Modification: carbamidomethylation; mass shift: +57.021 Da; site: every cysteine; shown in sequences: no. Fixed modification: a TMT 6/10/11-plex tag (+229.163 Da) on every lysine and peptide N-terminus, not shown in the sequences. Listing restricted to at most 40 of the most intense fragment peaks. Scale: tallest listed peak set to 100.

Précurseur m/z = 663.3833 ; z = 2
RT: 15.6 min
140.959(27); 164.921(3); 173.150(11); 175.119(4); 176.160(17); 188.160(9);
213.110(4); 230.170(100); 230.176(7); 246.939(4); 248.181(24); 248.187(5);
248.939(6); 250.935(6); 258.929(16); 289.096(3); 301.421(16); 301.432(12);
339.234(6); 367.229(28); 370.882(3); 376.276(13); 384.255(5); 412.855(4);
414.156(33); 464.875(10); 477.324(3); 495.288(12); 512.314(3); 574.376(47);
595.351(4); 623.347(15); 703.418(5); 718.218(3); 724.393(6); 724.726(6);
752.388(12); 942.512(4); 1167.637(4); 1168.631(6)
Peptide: HQQEPTK (0.99)
Calculated mass: 1324.7505 Da
Mass error: +1.2 ppm
Fragment assignments: 230.17 cleaved tag, 339.23 a1, 367.23 b1, 376.28 y1, 477.32 y2, 495.29 b2, 574.38 y3, 595.35 a3, 623.35 b3, 703.42 y4, 724.39 a4, 752.39 b4, 942.51 y6-NH3

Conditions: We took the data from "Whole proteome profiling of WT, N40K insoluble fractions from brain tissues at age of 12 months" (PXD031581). Organism: Mus musculus. Experimental condition: run type: fraction series; material: hippocampus; time: 12 months of age; extract: RIPA-insoluble fraction (8 M urea, 2% SDS); tmt mix: wild type and N40K transgenic; fraction: 30. Cleaved with trypsin. Run on Q Exactive HF, fragmented with HCD.